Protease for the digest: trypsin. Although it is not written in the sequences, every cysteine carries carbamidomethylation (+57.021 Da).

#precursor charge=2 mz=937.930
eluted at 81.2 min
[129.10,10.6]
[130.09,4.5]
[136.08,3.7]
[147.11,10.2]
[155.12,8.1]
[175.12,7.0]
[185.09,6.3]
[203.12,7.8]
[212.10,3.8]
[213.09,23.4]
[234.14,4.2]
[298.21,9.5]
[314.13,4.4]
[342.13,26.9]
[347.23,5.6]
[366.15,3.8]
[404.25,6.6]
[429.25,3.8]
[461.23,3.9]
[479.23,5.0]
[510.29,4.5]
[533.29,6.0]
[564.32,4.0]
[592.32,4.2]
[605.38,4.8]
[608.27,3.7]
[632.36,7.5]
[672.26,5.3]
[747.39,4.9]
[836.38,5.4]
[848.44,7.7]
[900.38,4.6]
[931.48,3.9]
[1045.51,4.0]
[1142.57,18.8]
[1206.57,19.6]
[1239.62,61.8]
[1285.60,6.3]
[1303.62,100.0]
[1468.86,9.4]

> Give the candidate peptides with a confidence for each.
1. VMPDEPPNM[Oxidation]TDVEGSIK (secure)

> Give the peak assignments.
y1 at 147.11, y3 at 347.23, y4 at 404.25, y5 at 533.29, y6 at 632.36, y7 at 747.39, y8 at 848.44, y11 at 1206.57, y12 at 1303.62, y1-H2O at 129.10, y1-NH3 at 130.09, y9-CH4SO at 931.48, y10-CH4SO at 1045.51, y11-CH4SO at 1142.57, y12-CH4SO at 1239.62, y12-H2O at 1285.60, a2 at 203.12, internal PD-CO at 185.09, internal PN at 212.10, internal PD at 213.09, internal PDE at 342.13, internal PPNM[Oxidation]TD at 672.26

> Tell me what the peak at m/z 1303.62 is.
The ion y12 accounts for m/z 1303.62: the last 12 residues (PPNMTDVEGSIK), charge 1+.

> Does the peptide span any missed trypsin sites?
Count: 0.

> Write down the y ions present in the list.
y1, y3, y4, y5, y6, y7, y8, y11 and y12.

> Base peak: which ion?
m/z 1303.62 is y12: the last 12 residues (PPNMTDVEGSIK), charge 1+.